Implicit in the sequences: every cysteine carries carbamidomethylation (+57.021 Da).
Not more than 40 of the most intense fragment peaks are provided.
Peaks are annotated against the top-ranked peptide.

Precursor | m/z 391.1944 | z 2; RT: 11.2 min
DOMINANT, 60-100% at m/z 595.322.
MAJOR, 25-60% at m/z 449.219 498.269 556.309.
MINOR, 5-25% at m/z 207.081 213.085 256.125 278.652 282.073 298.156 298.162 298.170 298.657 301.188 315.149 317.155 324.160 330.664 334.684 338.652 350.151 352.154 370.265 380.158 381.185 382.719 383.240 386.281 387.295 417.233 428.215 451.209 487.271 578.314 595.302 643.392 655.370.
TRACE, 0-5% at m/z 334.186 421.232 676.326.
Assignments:
383.240 → y3 +VHK
498.269 → y4 +D
595.322 → y5 +P
298.162 → y5++
256.125 → a3
ID: DAPDVHK
ID confidence: very likely, 90%
Modifications: none | Chemical formula: C33H52N10O12 | Calculated monoisotopic mass: 780.3766 Da | Precursor mass error: -3.0 ppm | Intensity explained: 37% | Bond coverage: 3 of 6 | Taxon: Candidatus Lokiarchaeum | Precursor neutral mass: 780.374 Da | Order not fixed by the main ion series: D1-A2, V5-K7

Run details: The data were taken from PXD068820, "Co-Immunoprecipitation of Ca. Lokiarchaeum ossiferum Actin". The sample was sourced from Candidatus Lokiarchaeum ossiferum. The sample: material: formaldehyde-crosslinked cell lysate; treatment: IgG beads (control); extract: immunoprecipitation, on-bead digest. Proteins were proteolysed with trypsin. These spectra were measured on timsTOF HT.